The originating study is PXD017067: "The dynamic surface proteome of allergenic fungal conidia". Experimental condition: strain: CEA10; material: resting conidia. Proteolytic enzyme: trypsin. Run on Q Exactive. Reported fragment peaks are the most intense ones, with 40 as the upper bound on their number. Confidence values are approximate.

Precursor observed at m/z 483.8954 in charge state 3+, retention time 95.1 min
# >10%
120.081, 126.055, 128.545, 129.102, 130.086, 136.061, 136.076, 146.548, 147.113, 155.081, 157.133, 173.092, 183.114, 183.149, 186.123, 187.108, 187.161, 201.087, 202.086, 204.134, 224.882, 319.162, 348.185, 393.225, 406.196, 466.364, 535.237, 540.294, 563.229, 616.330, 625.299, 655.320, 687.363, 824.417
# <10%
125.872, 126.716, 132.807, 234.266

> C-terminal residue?
K, lysine.

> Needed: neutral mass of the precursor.
The expression (m/z − 1.00728) × 3 evaluates to 1448.664 Da.

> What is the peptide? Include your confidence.
AESNSHHAPLSDGK, confident

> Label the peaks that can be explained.
147.11	y1+
204.13	y2+
319.16	y3+
406.20	y4+
616.33	y6+
687.36	y7+
824.42	y8+
625.30	y12++
201.09	b2+
129.10	y1-H2O+
130.09	y1-NH3+
186.12	y2-H2O+
187.11	y2-NH3+
173.09	a2+

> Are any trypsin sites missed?
It has none.

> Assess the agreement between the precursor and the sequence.
Referenced to the computed m/z of 483.8954, the error is 0.0 ppm.